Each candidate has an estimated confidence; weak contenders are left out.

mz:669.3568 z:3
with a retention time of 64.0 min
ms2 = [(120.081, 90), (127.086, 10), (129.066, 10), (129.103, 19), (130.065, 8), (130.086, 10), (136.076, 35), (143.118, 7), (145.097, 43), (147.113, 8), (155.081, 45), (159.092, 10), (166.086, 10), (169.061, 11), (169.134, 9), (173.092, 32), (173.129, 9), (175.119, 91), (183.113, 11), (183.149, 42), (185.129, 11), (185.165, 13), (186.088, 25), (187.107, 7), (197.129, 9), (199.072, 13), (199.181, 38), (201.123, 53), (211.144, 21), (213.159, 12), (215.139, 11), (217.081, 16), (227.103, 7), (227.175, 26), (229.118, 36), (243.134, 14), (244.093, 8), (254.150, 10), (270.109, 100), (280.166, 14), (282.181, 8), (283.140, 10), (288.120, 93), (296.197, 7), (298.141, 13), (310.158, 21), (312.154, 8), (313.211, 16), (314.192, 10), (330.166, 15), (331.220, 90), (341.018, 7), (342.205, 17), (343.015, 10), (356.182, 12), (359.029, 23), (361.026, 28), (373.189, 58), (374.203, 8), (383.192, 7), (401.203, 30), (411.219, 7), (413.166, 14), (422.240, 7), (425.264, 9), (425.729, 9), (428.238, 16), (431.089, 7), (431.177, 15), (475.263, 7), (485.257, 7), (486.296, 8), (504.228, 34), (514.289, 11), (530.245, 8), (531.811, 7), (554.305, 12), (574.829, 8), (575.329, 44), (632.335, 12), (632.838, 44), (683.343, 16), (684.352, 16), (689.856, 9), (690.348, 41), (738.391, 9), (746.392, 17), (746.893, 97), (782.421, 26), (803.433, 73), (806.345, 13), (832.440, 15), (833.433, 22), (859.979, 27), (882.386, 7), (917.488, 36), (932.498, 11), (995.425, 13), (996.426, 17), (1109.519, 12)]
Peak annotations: [(175.119, "y1 +R"), (331.220, "y2 +R"), (425.729, "y7²⁺"), (475.263, "y8²⁺ +V"), (531.811, "y9²⁺ +L"), (575.329, "y10²⁺ +S"), (632.838, "y11²⁺ +D"), (690.348, "y12²⁺ +D"), (746.893, "y13²⁺ +L"), (803.433, "y14²⁺ +L"), (859.979, "y15²⁺ +L"), (917.488, "y16²⁺ +D"), (173.092, "b2 +AT"), (288.120, "b3 +D"), (401.203, "b4 +L"), (514.289, "b5 +L"), (313.211, "y2-H2O"), (314.192, "y2-NH3"), (428.238, "y3-H2O"), (485.257, "y4-H2O"), (746.392, "y6-NH3"), (832.440, "y7-H2O"), (833.433, "y7-NH3"), (932.498, "y8-NH3"), (155.081, "b2-H2O"), (270.109, "b3-H2O"), (383.192, "b4-H2O"), (145.097, "a2"), (173.129, "internal SL-CO"), (183.113, "internal SL-H2O"), (185.165, "internal LV-CO"), (187.107, "internal VS"), (199.072, "internal TD-H2O"), (199.181, "internal LL-CO"), (201.123, "internal SL"), (213.159, "internal LV"), (217.081, "internal TD"), (227.175, "internal LL"), (229.118, "internal DL"), (312.154, "internal TDL-H2O"), (330.166, "internal TDL"), (342.205, "internal DLL"), (431.177, "internal LDDS"), (120.081, "imm F")]
Sequences that fit:
1) ATDLLLDDSLVSLFGN[+0.9840]RR: 95%
Formula: C87H144N24O30 | Theoretical neutral mass: 2005.0480 Da | Mass error: +0.3 ppm | Explained intensity: 64% | Cleavages seen: 12 of 17 | From protein: Peroxiredoxin-5, mitochondrial (Prdx5, P99029) | Protein positions: 156-173 | Neutral mass: 2005.049 Da | Order taken from the database: A1-T2, S12-N16

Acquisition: Organism: Mus musculus. Recorded for this sample: material: kidney mitochondrial membranes; genotype: wild type; health: healthy; time: age 4-5 weeks. The enzyme used for digestion was trypsin. Acquired on Q Exactive HF with HCD.